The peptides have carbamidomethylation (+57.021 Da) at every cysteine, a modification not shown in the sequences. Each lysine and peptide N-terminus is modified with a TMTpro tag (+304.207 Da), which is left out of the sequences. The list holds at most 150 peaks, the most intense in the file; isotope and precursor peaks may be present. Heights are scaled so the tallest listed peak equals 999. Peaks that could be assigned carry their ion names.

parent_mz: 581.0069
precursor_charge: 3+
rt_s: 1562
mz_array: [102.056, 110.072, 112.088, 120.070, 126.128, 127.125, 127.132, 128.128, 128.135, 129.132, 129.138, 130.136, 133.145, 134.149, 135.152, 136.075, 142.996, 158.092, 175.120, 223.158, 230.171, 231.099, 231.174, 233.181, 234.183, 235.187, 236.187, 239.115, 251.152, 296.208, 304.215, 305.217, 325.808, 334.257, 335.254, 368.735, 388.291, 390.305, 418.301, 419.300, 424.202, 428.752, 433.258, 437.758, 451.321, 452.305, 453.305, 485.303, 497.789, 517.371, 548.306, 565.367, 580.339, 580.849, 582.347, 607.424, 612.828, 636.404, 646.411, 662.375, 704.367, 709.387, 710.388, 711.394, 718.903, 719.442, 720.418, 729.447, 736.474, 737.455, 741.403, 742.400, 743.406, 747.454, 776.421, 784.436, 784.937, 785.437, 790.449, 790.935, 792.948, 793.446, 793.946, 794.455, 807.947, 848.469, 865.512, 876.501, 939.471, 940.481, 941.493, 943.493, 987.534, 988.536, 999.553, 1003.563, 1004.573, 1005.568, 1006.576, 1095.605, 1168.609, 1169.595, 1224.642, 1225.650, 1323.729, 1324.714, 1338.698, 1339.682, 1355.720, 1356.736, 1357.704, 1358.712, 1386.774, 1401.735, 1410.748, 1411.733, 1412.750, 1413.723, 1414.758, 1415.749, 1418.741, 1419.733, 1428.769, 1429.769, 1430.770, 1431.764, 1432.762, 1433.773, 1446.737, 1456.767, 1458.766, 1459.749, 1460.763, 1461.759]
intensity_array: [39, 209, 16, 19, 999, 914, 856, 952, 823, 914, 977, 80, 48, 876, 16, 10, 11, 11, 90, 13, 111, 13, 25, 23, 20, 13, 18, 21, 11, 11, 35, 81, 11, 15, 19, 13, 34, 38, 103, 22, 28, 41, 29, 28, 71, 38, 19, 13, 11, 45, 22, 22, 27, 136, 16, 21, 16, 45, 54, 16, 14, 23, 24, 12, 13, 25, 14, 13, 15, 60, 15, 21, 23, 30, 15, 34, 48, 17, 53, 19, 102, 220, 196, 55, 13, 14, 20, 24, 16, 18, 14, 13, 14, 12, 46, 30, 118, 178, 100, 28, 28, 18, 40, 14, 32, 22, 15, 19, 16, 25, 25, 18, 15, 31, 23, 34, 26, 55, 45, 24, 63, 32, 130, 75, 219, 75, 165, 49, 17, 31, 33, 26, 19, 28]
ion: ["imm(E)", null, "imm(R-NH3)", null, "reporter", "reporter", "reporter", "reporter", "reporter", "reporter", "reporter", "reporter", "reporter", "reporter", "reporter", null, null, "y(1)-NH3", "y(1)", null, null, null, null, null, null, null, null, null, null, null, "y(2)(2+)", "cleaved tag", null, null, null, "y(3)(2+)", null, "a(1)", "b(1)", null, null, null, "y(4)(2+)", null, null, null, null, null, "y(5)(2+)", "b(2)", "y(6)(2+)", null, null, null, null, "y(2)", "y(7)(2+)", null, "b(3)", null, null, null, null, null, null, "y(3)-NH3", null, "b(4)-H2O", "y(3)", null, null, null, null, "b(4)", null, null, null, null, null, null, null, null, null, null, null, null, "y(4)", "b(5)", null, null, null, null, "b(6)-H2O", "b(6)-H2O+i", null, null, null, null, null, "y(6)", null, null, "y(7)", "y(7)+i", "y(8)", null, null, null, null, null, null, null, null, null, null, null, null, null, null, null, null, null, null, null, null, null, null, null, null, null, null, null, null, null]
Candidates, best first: {"LVETEEEKR": "99%"}
PTMs: only the fixed ones; Calculated monoisotopic mass: 1739.9915 Da; Precursor mass error: +4.3 ppm; Bond coverage: 8 of 8; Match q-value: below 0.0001

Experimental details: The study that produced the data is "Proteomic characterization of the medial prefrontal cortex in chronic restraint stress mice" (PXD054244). Sample origin: Mus musculus. Sample conditions: material: medial prefrontal cortex. Proteins were proteolysed with trypsin. Instrument | Orbitrap Fusion Lumos.